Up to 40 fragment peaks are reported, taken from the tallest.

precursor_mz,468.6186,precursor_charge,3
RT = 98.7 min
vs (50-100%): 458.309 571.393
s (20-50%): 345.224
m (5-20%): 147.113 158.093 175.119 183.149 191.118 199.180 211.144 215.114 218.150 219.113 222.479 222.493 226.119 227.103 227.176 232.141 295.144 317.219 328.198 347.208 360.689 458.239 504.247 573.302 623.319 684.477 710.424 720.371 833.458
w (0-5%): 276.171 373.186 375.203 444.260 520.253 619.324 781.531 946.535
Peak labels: 175.119: y1, 232.141: y2, 345.224: y3, 458.309: y4, 571.393: y5, 684.477: y6, 781.531: y7, 276.171: b2, 347.208: b3, 623.319: b5, 720.371: b6, 360.689: b6^2+, 833.458: b7, 946.535: b8, 158.093: y1-17, 215.114: y2-17, 328.198: y3-17, 183.149: int(PI-28), 191.118: int(AF-28), 199.180: int(IL-28), 211.144: int(PI), 219.113: int(AF), 227.103: int(EP), 227.176: int(IL)
ID: FKAFEPILLLGR (99%)
Modifications: none
Formula: C69H110N16O15
Mass error: +0.2 ppm
Matched intensity: 78%
Bond coverage: 9 of 11
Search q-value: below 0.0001
Protein match: 40S ribosomal protein S16 (KK1_015987, A0A151T364)
Species: Cajanus cajan
Observed mass: 1402.834 Da
Stretches of unproven order: F1-K2, F4-E5

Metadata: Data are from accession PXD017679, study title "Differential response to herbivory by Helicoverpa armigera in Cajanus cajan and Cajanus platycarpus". Sample: Cajanus cajan. Leaf proteomes of pod borer susceptible Cajanus cajan and resistant wild relative Cajanus platycarpus are compared after Helicoverpa armigera herbivory. The design likely includes control and herbivore-fed leaves at time points such as 96 h. Recorded for this sample: material: leaf. Digested with trypsin. The mass spectrometer used for acquisition was Q Exactive HF.